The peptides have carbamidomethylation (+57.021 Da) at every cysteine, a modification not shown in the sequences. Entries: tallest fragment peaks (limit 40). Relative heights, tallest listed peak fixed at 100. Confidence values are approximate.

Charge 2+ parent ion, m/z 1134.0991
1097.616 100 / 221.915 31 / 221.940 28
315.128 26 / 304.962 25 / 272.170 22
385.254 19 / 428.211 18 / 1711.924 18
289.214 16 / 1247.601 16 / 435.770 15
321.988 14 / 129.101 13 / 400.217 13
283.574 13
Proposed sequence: AENIQSGTLQQPTSQVSLLPR
Assignment confidence: 90%
Alternative assignments: none
Modifications: none
Chemical formula: C96H163N29O34
Theoretical neutral mass: 2266.1917 Da
Mass error: -3.6 ppm
Share of listed intensity explained: 56%
Bonds covered: 6 of 20
Protein: Kelch-like protein 11 (Klhl11, Q8CE33)
Protein positions: 334-354
Measured neutral mass: 2266.184 Da
Labelled peaks:
272.170: y2
315.128: b3
385.254: y3
400.217: a4
428.211: b4
1097.616: y10
1711.924: y16

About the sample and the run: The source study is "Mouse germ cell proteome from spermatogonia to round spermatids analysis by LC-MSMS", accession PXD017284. The origin of the sample is Mus musculus. Sample details: material: male germ cells; fraction: fraction 3. Proteolytic enzyme: trypsin. The peptide ions were fragmented by HCD; the mass spectrometer was Q Exactive HF.